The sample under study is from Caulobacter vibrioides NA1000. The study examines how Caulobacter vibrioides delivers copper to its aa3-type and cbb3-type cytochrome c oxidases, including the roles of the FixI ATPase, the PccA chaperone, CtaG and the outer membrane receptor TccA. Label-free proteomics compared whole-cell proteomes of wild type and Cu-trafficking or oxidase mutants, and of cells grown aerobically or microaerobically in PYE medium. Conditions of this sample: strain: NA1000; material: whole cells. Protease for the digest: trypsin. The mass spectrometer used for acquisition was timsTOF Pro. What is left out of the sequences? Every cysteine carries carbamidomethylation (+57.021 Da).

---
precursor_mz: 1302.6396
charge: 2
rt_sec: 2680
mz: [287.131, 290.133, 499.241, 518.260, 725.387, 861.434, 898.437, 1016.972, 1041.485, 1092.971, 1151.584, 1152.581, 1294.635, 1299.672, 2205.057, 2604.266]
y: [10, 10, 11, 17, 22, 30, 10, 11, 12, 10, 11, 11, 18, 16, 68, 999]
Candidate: LSAQPLDGGGVGVFCADVTEIEDVR (confidence 60%)
Observed mass: 2603.265 Da
Peak assignments:
ion	m/z
y4	518.260
b7	725.387
y7	861.434
y21	2205.057
parent	2604.266